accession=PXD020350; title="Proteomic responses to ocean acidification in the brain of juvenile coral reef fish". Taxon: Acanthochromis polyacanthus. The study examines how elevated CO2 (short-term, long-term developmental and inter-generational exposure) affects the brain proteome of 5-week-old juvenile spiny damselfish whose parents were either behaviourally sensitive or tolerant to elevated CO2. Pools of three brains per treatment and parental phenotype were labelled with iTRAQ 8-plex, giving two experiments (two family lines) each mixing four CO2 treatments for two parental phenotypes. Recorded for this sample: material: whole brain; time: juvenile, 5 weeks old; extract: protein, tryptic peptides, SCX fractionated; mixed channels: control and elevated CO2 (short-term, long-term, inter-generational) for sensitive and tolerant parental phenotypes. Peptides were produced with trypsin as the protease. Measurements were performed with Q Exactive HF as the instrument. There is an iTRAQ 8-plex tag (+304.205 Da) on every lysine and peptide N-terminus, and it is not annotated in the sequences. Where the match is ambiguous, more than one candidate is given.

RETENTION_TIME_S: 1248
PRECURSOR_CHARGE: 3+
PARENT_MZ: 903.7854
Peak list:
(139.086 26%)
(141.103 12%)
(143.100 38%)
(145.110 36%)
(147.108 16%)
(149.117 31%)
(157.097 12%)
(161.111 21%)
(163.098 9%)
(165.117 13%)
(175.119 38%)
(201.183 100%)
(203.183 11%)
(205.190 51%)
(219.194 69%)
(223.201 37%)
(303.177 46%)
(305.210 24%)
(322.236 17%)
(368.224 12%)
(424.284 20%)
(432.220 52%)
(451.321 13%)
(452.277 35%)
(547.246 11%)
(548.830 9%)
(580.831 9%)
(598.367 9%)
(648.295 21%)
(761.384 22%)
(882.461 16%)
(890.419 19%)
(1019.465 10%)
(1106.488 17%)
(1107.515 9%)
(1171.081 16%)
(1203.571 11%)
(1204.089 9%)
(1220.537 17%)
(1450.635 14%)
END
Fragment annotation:
y3 432.22
y2 303.18
y1 175.12
b1 452.28
cleaved tag 305.21
y6 761.38
y5 648.30
a1 424.28
y7 890.42
y9 1106.49
y10 1220.54
y12 1450.64
y4 547.25
y8 1019.47
b15++ 1204.09
b4++ 580.83
Likeliest peptide: FM[Oxidation]KEVTENSEELTDEQR (99%)
Elemental formula: C100[13C]14H185N29[15N]2O42S
Calculated monoisotopic mass: 2708.3424 Da
Intensity explained: 38%
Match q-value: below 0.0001
Taxon: Acanthochromis polyacanthus
Precursor neutral mass: 2708.334 Da